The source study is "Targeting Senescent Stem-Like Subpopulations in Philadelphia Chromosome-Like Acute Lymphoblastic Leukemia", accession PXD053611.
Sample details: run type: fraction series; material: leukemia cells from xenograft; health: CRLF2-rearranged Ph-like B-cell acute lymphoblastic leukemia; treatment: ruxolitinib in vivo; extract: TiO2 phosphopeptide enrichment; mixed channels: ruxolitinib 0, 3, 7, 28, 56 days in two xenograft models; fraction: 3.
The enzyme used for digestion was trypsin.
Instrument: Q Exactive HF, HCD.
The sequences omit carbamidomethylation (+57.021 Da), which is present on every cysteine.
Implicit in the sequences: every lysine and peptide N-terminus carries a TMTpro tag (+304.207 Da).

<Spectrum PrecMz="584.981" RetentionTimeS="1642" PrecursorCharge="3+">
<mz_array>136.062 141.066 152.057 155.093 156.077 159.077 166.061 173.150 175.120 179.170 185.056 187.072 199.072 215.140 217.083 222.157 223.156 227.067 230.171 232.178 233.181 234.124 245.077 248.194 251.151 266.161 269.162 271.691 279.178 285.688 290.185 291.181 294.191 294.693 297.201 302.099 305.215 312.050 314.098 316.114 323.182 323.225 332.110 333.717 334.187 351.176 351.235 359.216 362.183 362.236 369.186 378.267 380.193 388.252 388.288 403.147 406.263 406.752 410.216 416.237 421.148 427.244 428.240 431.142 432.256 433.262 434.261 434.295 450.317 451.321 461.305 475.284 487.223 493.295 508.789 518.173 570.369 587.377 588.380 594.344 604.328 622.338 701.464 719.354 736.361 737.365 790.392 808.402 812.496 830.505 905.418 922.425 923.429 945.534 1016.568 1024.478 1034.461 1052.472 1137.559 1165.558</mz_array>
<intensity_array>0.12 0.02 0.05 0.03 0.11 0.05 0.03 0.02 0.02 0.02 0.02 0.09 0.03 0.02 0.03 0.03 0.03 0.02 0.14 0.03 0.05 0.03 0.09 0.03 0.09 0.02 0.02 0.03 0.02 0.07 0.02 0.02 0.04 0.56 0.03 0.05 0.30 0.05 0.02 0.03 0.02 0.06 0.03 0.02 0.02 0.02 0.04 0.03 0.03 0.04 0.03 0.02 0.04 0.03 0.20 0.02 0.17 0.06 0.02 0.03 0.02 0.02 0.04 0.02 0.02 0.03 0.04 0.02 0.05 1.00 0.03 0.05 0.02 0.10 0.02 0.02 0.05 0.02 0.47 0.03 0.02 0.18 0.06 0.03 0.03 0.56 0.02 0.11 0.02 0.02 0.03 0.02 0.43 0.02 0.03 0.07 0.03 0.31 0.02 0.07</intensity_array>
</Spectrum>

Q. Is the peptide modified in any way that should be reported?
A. No, nothing to report.

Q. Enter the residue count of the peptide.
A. A total of 10 residues.

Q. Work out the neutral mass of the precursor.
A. 1751.921 Da; that is (m/z − 1.00728) times 3.

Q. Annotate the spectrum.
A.
| m/z | ion |
|---|---|
| 451.32 | y1 |
| 588.38 | y2 |
| 294.69 | y2++ |
| 701.46 | y3 |
| 351.24 | y3++ |
| 830.51 | y4 |
| 945.53 | y5 |
| 1016.57 | y6 |
| 508.79 | y6++ |
| 406.26 | b1 |
| 493.30 | b2 |
| 622.34 | b3 |
| 737.37 | b4 |
| 808.40 | b5 |
| 923.43 | b6 |
| 1052.47 | b7 |
| 1165.56 | b8 |
| 434.30 | y1-NH3 |
| 570.37 | y2-H2O |
| 812.50 | y4-H2O |
| 406.75 | y4-H2O++ |
| 475.28 | b2-H2O |
| 604.33 | b3-H2O |
| 719.35 | b4-H2O |
| 790.39 | b5-H2O |
| 905.42 | b6-H2O |
| 1034.46 | b7-H2O |
| 378.27 | a1 |
| 594.34 | a3 |
| 1024.48 | a7 |
| 1137.56 | a8 |
| 159.08 | int DA-CO |
| 187.07 | int DA |
| 199.07 | int SE-H2O |
| 217.08 | int SE |
| 223.16 | int LH-CO |
| 227.07 | int ED-H2O |
| 245.08 | int ED |
| 251.15 | int LH |
| 302.10 | int DAD |
| 314.10 | int SED-H2O |
| 316.11 | int EDA |
| 332.11 | int SED |
| 362.18 | int ELH-H2O |
| 380.19 | int ELH |
| 403.15 | int SEDA |
| 431.14 | int EDAD |
| 305.22 | whole tag |

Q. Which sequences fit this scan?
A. {"TSEDADELHK": "99%"}

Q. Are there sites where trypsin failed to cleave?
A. Zero missed sites.